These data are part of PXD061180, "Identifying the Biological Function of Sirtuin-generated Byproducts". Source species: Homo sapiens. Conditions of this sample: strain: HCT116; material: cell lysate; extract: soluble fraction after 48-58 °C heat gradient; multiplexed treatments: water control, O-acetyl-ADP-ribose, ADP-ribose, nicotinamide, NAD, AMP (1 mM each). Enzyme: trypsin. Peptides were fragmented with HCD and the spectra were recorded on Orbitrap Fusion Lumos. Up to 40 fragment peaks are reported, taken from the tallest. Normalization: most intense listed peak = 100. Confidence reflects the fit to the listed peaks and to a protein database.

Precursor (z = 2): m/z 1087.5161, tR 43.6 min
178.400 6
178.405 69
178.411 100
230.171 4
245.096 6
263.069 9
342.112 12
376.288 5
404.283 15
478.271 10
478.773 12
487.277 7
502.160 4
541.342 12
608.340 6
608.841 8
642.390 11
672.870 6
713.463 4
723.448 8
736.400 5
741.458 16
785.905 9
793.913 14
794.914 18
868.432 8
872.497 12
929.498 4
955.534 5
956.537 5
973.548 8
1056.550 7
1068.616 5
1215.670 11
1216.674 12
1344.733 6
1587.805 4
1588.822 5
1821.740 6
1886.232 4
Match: [+304.2071]-VHTVMTLEQQDM[+15.9949]VC[+57.0215]Y
Probability: 99%
Modified residues: a TMTpro tag on the N-terminus, oxidation on M12 and carbamidomethylation on C14 | Theoretical neutral mass: 2173.0178 Da | Mass error: -0.1 ppm | Matched intensity: 36% | Backbone bonds with an ion: 10 of 14
Annotation:
342.11  y2
376.29  a1
404.28  b1
541.34  b2
608.34  b8++
608.84  b8++ isotope
642.39  b3
713.46  a4
723.45  b4-H2O
736.40  b10++
741.46  b4
793.91  b11++
872.50  b5
955.53  b6-H2O
956.54  b6-H2O isotope
973.55  b6
1068.62  b7-H2O
1215.67  b8
1216.67  b8 isotope